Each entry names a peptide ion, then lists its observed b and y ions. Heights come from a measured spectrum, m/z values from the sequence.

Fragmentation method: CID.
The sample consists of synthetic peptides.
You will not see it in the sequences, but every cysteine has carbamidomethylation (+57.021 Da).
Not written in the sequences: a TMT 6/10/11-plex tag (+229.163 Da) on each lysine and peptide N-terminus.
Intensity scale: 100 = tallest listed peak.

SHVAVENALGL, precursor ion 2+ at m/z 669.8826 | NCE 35
(1037.558, 3.0) = b8 | (966.521, 2.0) = b7 | (852.478, 4.0) = b6 | (786.436, 1.0) = y8 | (723.435, 7.0) = b5 |
(624.367, 3.0) = b4 | (616.330, 2.0) = y6 | (604.335, 35.0) = b10 2+ | (575.825, 24.0) = b9 2+ | (553.330, 5.0) = b3 |
(519.282, 100.0) = b8 2+ | (483.764, 16.0) = b7 2+ | (454.261, 1.0) = b2 | (426.742, 2.0) = b6 2+

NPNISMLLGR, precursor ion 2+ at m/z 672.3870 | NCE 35
(1169.655, 7.0) = b9 | (1112.634, 8.0) = b8 | (1000.561, 100.0) = y9 | (999.549, 17.0) = b7 | (903.508, 4.0) = y8 |
(886.465, 21.0) = b6 | (789.465, 7.0) = y7 | (755.425, 9.0) = b5 | (676.381, 5.0) = y6 | (589.349, 3.0) = y5 |
(555.309, 10.0) = b3 | (458.309, 3.0) = y4 | (441.266, 4.0) = b2 | (345.224, 4.0) = y3 | (344.213, 35.0) = b1 |
(232.140, 1.0) = y2

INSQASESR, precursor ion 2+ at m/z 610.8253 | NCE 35
(1046.532, 21.0) = b8 | (959.500, 100.0) = b7 | (878.396, 34.0) = y8 | (830.457, 21.0) = b6 | (764.353, 10.0) = y7 |
(743.425, 16.0) = b5 | (677.321, 6.0) = y6 | (672.388, 19.0) = b4 | (549.263, 9.0) = y5 | (544.329, 7.0) = b3 |
(478.226, 6.0) = y4 | (457.297, 16.0) = b2 | (439.702, 1.0) = y8 2+ | (343.254, 18.0) = b1 | (262.151, 60.0) = y2 |
(175.119, 3.0) = y1

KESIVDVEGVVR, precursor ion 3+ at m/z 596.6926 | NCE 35
(1201.642, 1.0) = y11 | (1072.600, 5.0) = y10 | (985.568, 2.0) = y9 | (916.587, 1.0) = b4 | (872.484, 8.0) = y8 |
(807.479, 14.0) = b11 2+ | (773.415, 9.0) = y7 | (757.945, 26.0) = b10 2+ | (708.411, 41.0) = b9 2+ | (679.900, 33.0) = b8 2+ |
(658.388, 33.0) = y6 | (615.379, 16.0) = b7 2+ | (601.325, 1.0) = y11 2+ | (565.845, 100.0) = b6 2+ | (559.320, 6.0) = y5 |
(508.331, 15.0) = b5 2+ | (458.797, 16.0) = b4 2+ | (430.277, 19.0) = y4 | (402.255, 17.0) = b3 2+ | (387.211, 1.0) = y7 2+ |
(358.739, 12.0) = b2 2+ | (294.218, 3.0) = b1 2+ | (280.164, 2.0) = y5 2+ | (175.119, 3.0) = y1

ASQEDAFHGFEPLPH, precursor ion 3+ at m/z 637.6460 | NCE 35
(1115.532, 1.0) = b8 | (978.473, 10.0) = b7 | (933.458, 2.0) = y8 | (878.431, 5.0) = b14 2+ | (831.405, 21.0) = b6 |
(829.904, 100.0) = b13 2+ | (796.399, 9.0) = y7 | (773.362, 15.0) = b12 2+ | (760.367, 9.0) = b5 | (739.377, 2.0) = y6 |
(724.836, 26.0) = b11 2+ | (660.315, 9.0) = b10 2+ | (645.341, 1.0) = b4 | (586.780, 10.0) = b9 2+ | (576.285, 7.0) = y10 2+ |
(558.270, 10.0) = b8 2+ | (540.767, 1.0) = y9 2+ | (516.298, 1.0) = b3 | (467.233, 7.0) = y8 2+ | (463.266, 5.0) = y4 |
(253.130, 12.0) = y2

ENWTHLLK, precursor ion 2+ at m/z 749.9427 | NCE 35
(1140.673, 51.2) = y7 | (1123.610, 92.9) = b7 | (1026.630, 28.6) = y6 | (1010.526, 75.0) = b6 | (897.442, 71.4) = b5 |
(840.550, 63.1) = y5 | (760.383, 29.8) = b4 | (739.503, 66.7) = y4 | (659.335, 42.8) = b3 | (602.444, 63.1) = y3 |
(570.840, 11.9) = y7 2+ | (562.309, 8.3) = b7 2+ | (505.766, 9.5) = b6 2+ | (489.360, 92.9) = y2 | (473.256, 40.5) = b2 |
(449.224, 8.3) = b5 2+ | (376.276, 100.0) = y1 | (370.255, 1.2) = y4 2+ | (359.213, 27.4) = b1